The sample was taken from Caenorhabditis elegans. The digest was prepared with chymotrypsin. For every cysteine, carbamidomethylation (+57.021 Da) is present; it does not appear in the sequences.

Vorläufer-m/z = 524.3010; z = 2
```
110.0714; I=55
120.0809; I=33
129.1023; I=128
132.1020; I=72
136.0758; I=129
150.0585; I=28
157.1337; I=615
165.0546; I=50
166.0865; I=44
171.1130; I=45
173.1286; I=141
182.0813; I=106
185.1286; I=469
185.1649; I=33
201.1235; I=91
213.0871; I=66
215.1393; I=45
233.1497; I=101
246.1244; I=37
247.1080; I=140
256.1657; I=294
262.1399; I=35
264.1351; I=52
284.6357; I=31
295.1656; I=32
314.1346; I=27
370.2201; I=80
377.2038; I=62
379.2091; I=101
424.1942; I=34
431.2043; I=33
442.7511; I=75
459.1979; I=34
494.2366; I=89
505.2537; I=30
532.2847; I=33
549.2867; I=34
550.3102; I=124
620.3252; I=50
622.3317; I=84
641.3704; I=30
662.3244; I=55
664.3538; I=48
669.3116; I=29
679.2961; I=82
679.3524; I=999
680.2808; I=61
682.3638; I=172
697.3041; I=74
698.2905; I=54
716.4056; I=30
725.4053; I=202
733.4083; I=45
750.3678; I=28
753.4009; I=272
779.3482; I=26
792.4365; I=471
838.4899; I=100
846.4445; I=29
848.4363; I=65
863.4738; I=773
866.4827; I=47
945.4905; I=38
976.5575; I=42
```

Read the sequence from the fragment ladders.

The precursor's neutral mass is 1046.587 Da, given m/z 524.3010 and charge 2+.

y series, C-terminal residue first, counted from water plus a proton (19.018):
y1 166.0865: +147.0687 = F
y3 379.2091: +213.1226 = possibly G + R, or N + V (order not shown)
y4 494.2366: +115.0275 = D
y5 622.3317: +128.0951 = K
y6 679.3524: +57.0207 = G
y7 792.4365: +113.0841 = L/I
y8 863.4738: +71.0373 = A
y9 976.5575: +113.0837 = L/I
Last y ion to whole peptide (MH+): 71.04 = A

We read the b series from the N-terminus, starting from a proton (1.007):
b2 185.1286: +184.1213 = possibly A + L/I (order not shown)
b3 256.1657: +71.0371 = A

Together the steps give ALALGKD(213.1226 Da)F, with each open stretch written as its mass. Any L could be I.

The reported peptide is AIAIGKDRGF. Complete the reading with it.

213.1226 = RG (calculated 213.123)
Whole peptide: calculated 1046.587 Da, measured 1046.587.

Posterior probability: 99%
Assigned peaks: 166.0865 is y1, 379.2091 is y3, 494.2366 is y4, 622.3317 is y5, 679.3524 is y6, 792.4365 is y7, 863.4738 is y8, 976.5575 is y9, 185.1286 is b2, 256.1657 is b3, 662.3244 is y6-NH3, 846.4445 is y8-NH3, 157.1337 is a2, 171.1130 is int IG, 120.0809 is imm F